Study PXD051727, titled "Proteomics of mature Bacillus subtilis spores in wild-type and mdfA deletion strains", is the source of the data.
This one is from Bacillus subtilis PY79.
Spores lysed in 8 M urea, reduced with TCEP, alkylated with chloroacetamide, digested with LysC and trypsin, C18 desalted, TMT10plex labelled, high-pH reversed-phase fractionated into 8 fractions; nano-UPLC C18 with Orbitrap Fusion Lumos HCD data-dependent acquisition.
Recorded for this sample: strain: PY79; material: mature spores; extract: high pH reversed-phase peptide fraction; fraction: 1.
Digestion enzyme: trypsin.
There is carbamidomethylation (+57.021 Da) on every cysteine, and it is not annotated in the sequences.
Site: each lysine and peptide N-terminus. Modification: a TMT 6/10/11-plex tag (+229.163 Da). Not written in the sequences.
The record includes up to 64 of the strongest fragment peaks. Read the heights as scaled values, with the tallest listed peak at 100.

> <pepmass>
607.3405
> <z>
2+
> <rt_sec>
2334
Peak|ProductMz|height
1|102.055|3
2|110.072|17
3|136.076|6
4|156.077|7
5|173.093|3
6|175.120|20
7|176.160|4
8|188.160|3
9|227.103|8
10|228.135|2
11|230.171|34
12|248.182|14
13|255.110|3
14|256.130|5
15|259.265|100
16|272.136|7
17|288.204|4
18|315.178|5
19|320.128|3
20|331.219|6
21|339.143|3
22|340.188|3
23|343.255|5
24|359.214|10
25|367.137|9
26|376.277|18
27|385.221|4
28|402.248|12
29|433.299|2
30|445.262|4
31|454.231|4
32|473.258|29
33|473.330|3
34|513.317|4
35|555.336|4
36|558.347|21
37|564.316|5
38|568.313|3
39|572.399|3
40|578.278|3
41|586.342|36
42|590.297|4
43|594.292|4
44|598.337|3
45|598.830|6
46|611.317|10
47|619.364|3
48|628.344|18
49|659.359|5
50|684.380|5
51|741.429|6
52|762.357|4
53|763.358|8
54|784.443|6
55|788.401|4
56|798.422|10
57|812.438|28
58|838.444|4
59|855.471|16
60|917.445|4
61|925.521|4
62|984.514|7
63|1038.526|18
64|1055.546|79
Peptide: ENIPELNR
ID confidence: 0.99
Lower-ranked matches: -
Formula: C49[13C]4H89N14[15N]O17 | Calculated mass: 1212.6665 Da | Cleavages seen: 6 of 7 | Protein match: Uncharacterized ABC transporter ATP-binding protein YdbJ (ydbJ, P96605) | Residues: 263-270
Fragment matches:
immonium E: 102.055
y1: 175.120
intact tag: 230.171
y2-NH3: 272.136
a1: 331.219
internal-IPE: 340.188
b1: 359.214
y3-NH3: 385.221
y3: 402.248
a2: 445.262
internal-NIPE: 454.231
b2: 473.258
a3: 558.347
b3: 586.342
parent-H2O++: 598.337
parent-NH3++: 598.830
y5-NH3: 611.317
y5: 628.344
y6: 741.429
a5: 784.443
b5: 812.438
y7-NH3: 838.444
y7: 855.471
b6: 925.521